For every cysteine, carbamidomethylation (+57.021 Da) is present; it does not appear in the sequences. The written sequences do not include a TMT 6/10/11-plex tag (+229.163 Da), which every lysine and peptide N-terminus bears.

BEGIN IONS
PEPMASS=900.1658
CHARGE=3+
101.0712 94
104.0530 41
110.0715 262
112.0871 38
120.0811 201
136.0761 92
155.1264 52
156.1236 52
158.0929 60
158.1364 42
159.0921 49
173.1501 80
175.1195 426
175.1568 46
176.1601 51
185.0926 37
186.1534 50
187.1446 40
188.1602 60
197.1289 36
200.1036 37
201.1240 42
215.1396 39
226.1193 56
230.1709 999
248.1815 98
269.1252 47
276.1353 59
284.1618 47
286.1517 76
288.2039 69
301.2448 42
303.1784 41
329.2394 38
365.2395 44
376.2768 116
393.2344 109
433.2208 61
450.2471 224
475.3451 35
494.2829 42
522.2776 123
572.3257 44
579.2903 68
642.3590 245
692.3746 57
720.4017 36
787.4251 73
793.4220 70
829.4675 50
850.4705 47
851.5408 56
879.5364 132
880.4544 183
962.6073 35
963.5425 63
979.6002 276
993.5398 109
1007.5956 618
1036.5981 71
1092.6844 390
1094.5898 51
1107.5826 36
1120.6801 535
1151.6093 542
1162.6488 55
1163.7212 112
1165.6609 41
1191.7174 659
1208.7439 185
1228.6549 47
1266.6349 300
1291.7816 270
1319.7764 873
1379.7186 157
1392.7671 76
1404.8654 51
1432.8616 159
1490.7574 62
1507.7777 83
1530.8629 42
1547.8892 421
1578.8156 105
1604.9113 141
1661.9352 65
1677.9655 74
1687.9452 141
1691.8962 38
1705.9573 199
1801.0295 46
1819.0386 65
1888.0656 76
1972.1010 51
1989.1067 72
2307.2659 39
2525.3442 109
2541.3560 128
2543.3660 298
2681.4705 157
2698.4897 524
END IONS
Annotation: y1 (175.12) | y2 (303.18) | y3 (450.25) | y4 (579.29) | y5 (692.37) | y6 (793.42) | y7 (880.45) | y8 (993.54) | y9 (1094.59) | y10 (1151.61) | y11 (1266.63) | y12 (1379.72) | y13 (1507.78) | y14 (1578.82) | y15 (1691.90) | b1 (393.23) | b2 (522.28) | b3 (879.54) | b4 (1007.60) | b5 (1120.68) | b6 (1191.72) | b7 (1319.78) | b8 (1432.86) | b9 (1547.89) | b10 (1604.91) | b11 (1705.96) | b12 (1819.04) | y1-NH3 (158.09) | y2-NH3 (286.15) | y3-NH3 (433.22) | y13-NH3 (1490.76) | b9-NH3 (1530.86) | b11-H2O (1687.95) | b12-H2O (1801.03) | b13-H2O (1888.07) | b14-H2O (1989.11) | a1 (365.24) | a2 (494.28) | a3 (851.54) | a4 (979.60) | a5 (1092.68) | a6 (1163.72) | a7 (1291.78) | a8 (1404.87) | a11 (1677.97) | p (2698.49) | internal TL-CO (187.14) | internal TL-H2O (197.13) | internal AQ (200.10) | internal LS (201.12) | internal TL (215.14) | internal FQ (276.14) | immonium Q (101.07) | immonium R-NH3 (112.09) | immonium F (120.08) | immonium Y (136.08) | cleaved tag (230.17)
Candidate sequences: {"YEKQLAQIDGTLSTIEFQR": "99%"}
Formula: C115[13C]8H198N28[15N]2O37
Share of listed intensity explained: 76%
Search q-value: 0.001
Protein: Charged multivesicular body protein 4b (CHMP4B, Q9H444)
Protein positions: 75-93
Species: Homo sapiens
Observed mass: 2697.476 Da
Residues whose order the peaks leave open: none

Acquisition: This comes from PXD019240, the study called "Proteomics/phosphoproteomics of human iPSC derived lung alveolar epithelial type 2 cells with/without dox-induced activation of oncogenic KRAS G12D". The biological material was derived from Homo sapiens. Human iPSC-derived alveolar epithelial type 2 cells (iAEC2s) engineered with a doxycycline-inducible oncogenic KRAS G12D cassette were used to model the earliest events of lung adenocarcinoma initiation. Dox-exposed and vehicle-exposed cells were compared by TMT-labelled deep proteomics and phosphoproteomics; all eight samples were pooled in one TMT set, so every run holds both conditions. Sample conditions: strain: iPSC line with NKX2-1 GFP and SFTPC tdTomato reporters; material: iPSC-derived alveolar epithelial type 2 cells; genotype: doxycycline-inducible KRAS G12D in AAVS1; extract: whole proteome; tmt mix: doxycycline vs vehicle. The protease here was trypsin. The mass spectrometer used for acquisition was Q Exactive HF-X. Peaks come from MaxQuant's processed lists, in which most multiply charged fragments are given as 1+.